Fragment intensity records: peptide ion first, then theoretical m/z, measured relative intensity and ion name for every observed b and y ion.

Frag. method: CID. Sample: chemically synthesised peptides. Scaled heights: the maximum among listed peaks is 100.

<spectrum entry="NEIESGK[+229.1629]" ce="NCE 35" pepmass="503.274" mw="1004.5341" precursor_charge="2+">
<mz>244.093 325.190 357.177 376.276 381.732 433.297 446.253 486.219 520.329 573.251 630.273 649.372 762.456</mz>
<height>34.0 2.0 68.0 16.0 12.0 46.0 13.0 96.0 74.0 22.0 5.0 100.0 53.0</height>
<label>"b2" "y4^2" "b3" "y1" "y5^2" "y2" "y6^2" "b4" "y3" "b5" "b6" "y4" "y5"</label>
</spectrum>

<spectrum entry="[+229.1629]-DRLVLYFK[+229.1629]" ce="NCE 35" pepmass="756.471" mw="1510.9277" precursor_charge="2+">
<mz>345.197 376.276 495.303 501.298 523.344 568.837 584.376 614.382 686.407 713.451 799.492 826.535 898.560 989.598 1011.644 1136.667 1167.745</mz>
<height>6.0 16.0 1.0 6.0 13.0 1.0 100.0 3.0 14.0 9.0 12.0 5.0 8.0 8.0 16.0 9.0 5.0</height>
<label>"b1" "y1" "b6^2" "b2" "y2" "b7^2" "y7^2" "b3" "y3" "b4" "y4" "b5" "y5" "b6" "y6" "b7" "y7"</label>
</spectrum>

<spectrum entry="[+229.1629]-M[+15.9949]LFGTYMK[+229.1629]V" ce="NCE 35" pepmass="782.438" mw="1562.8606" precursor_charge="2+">
<mz>377.206 464.262 475.344 490.290 606.385 637.358 694.380 723.898 769.448 795.427 870.496 927.517 958.491 1074.586 1089.531 1187.670</mz>
<height>32.0 3.0 26.0 30.0 35.0 38.0 14.0 96.0 34.0 11.0 21.0 100.0 14.0 82.0 12.0 63.0</height>
<label>"b1" "y6^2" "y2" "b2" "y3" "b3" "b4" "b8^2" "y4" "b5" "y5" "y6" "b6" "y7" "b7" "y8"</label>
</spectrum>

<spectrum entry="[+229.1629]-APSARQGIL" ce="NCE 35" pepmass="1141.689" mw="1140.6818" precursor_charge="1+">
<mz>398.260 485.292 556.329 586.367 657.404 712.430 744.436 840.489 841.489 897.510 1010.594</mz>
<height>1.1 11.1 16.7 11.1 15.6 63.3 2.2 15.6 73.3 24.4 100.0</height>
<label>"b2" "b3" "b4" "y5" "y6" "b5" "y7" "b6" "y8" "b7" "b8"</label>
</spectrum>

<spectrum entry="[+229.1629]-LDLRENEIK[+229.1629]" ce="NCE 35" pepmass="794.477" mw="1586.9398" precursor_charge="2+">
<mz>343.254 376.276 458.281 489.360 509.298 550.301 565.840 571.365 606.843 618.402 623.354 727.466 732.445 856.509 861.488 970.552 1017.589 1099.594 1130.673 1212.679 1245.700</mz>
<height>3.0 13.0 23.0 16.0 2.0 4.0 100.0 2.0 2.0 3.0 6.0 4.0 9.0 4.0 8.0 3.0 2.0 15.0 22.0 8.0 3.0</height>
<label>"b1" "y1" "b2" "y2" "y6^2" "b7^2" "y7^2" "b3" "b8^2" "y3" "y8^2" "b4" "y4" "b5" "y5" "b6" "y6" "b7" "y7" "b8" "y8"</label>
</spectrum>

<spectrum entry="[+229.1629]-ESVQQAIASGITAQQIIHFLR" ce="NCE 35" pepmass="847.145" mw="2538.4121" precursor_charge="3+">
<mz>288.203 343.211 359.213 399.753 435.271 446.245 463.782 527.811 545.313 563.330 572.330 613.854 670.396 673.372 685.414 698.907 742.423 777.941 798.498 801.430 834.483 870.002 872.468 926.557 934.031 985.552 998.060 1047.595 1053.081 1054.616 1056.589 1091.111 1125.653 1126.615 1143.621 1183.157 1200.642 1226.700 1313.726 1339.784 1396.806 1414.774 1483.838 1485.811 1554.875 1613.870 1667.959 1968.096</mz>
<height>6.0 3.0 6.0 1.0 31.0 8.0 1.0 9.0 34.0 11.0 100.0 21.0 12.0 28.0 54.0 24.0 19.0 24.0 41.0 27.0 5.0 5.0 80.0 36.0 2.0 58.0 6.0 3.0 27.0 48.0 42.0 7.0 41.0 52.0 16.0 45.0 17.0 60.0 24.0 8.0 17.0 7.0 13.0 7.0 13.0 3.0 2.0 2.0</height>
<label>"y2" "y5^2" "b1" "y6^2" "y3" "b2" "y7^2" "y8^2" "b3" "y9^2" "y4" "y10^2" "y11^2" "b4" "y5" "y12^2" "y13^2" "y14^2" "y6" "b5" "y15^2" "y16^2" "b6" "y7" "y17^2" "b7" "y18^2" "y19^2" "b18^2" "y8" "b8" "y20^2" "y9" "b19^2" "b9" "b20^2" "b10" "y10" "b11" "y11" "y12" "b12" "y13" "b13" "y14" "b14" "y15" "b17"</label>
</spectrum>

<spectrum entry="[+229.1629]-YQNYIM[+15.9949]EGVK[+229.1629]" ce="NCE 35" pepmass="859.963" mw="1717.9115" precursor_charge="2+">
<mz>376.276 393.234 521.292 532.366 635.335 661.408 798.398 808.444 911.482 921.528 1084.591 1187.560 1198.634 1326.693 1343.650</mz>
<height>88.9 22.2 33.3 100.0 44.4 44.4 44.4 33.3 55.6 22.2 11.1 44.4 22.2 11.1 33.3</height>
<label>"y1" "b1" "b2" "y3" "b3" "y4" "b4" "y5" "b5" "y6" "y7" "b7" "y8" "y9" "b9"</label>
</spectrum>

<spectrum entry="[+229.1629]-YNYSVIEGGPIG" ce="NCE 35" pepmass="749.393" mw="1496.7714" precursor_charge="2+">
<mz>286.176 343.198 400.219 507.276 529.262 642.346 670.340 757.372 856.440 969.524 991.509 1098.567 1155.588 1212.610</mz>
<height>19.1 14.3 19.1 9.5 57.2 33.3 14.3 4.8 47.6 95.2 4.8 66.7 23.8 100.0</height>
<label>"y3" "y4" "y5" "b2" "y6" "y7" "b3" "b4" "b5" "b6" "y10" "b7" "b8" "b9"</label>
</spectrum>

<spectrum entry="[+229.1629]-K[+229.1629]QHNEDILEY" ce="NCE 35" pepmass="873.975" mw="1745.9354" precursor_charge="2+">
<mz>548.319 587.428 605.833 662.375 715.487 718.917 783.438 852.546 966.589 1032.463 1210.658 1323.742</mz>
<height>8.0 4.0 100.0 34.0 3.0 55.0 67.0 10.0 1.0 2.0 3.0 1.0</height>
<label>"b5^2" "b1" "b6^2" "b7^2" "b2" "b8^2" "b9^2" "b3" "b4" "y8" "b6" "b7"</label>
</spectrum>

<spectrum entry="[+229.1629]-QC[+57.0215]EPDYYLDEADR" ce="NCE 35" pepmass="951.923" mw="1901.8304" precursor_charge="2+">
<mz>358.229 359.672 361.183 490.226 518.259 605.253 647.302 693.296 718.337 744.355 859.382 881.400 1022.445 1044.463 1159.490 1185.508 1256.543 1298.592 1385.586 1413.619 1542.662 1545.616 1613.699 1728.726</mz>
<height>12.0 2.0 6.0 50.0 12.0 6.0 46.0 9.0 5.0 2.0 100.0 8.0 15.0 96.0 2.0 15.0 57.0 12.0 8.0 60.0 13.0 18.0 2.0 36.0</height>
<label>"b1" "y6^2" "y3" "y4" "b2" "y5" "b3" "y11^2" "y6" "b4" "b5" "y7" "b6" "y8" "y9" "b7" "y10" "b8" "y11" "b9" "b10" "y12" "b11" "b12"</label>
</spectrum>

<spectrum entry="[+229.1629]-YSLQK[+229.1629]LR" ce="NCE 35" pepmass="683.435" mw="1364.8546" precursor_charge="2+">
<mz>288.203 387.263 393.234 443.805 480.266 487.321 539.837 593.350 596.379 645.461 721.408 773.519 886.604 973.636 1078.666 1191.750</mz>
<height>7.0 1.8 42.1 3.5 29.8 14.0 63.1 50.9 100.0 26.3 26.3 26.3 29.8 87.7 24.6 71.9</height>
<label>"y2" "y4^2" "b1" "y5^2" "b2" "y6^2" "b5^2" "b3" "b6^2" "y3" "b4" "y4" "y5" "y6" "b5" "b6"</label>
</spectrum>